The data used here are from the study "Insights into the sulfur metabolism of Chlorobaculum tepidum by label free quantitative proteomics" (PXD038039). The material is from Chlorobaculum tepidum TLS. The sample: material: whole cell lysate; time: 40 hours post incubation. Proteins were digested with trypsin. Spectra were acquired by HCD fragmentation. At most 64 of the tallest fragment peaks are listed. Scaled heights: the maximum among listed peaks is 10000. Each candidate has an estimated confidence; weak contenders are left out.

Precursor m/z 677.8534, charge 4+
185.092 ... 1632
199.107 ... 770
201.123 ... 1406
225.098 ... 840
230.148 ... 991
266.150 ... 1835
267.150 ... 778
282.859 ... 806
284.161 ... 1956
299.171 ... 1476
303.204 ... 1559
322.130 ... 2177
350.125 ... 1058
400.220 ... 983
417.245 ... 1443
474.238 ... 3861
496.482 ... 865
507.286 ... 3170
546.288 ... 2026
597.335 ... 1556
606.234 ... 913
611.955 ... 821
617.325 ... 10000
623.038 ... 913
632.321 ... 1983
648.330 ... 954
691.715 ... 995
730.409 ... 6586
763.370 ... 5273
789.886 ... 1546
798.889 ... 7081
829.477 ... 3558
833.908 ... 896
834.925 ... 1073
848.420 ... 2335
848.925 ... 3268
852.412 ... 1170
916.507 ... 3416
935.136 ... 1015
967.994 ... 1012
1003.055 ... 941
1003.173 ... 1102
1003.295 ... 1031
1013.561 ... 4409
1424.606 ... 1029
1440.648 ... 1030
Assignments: 617.325 [y5], 798.889 [b14(2+)], 730.409 [y6], 763.370 [b13(2+)], 1013.561 [y9], 829.477 [y7], 916.507 [y8], 848.925 [b15(2+) iso1], 507.286 [y9(2+)], 848.420 [b15(2+)], 546.288 [y4], 632.321 [b11(2+)], 284.161 [int. VPS], 266.150 [int. VPS-H2O], 185.092 [int. PS], 789.886 [b14-H2O(2+)], 299.171 [b3-H2O], 417.245 [y3], 201.123 [int. SI], 230.148 [b2], 400.220 [y3-NH3]
Leading candidate: KTSIGYYAHIEFDAVPSVIAEIER
Assignment confidence: good, 90%
Modified residues: none
Molecular formula: C124H190N30O38
Theoretical neutral mass: 2707.3857 Da
Share of listed intensity explained: 69%
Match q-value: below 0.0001
Protein: Small ribosomal subunit protein bS6 (rpsF, Q8KAM1)
Species: Chlorobaculum tepidum
Neutral mass: 2707.384 Da
Order taken from the database: K1-T2, S3-E11, F12-D13, I22-R24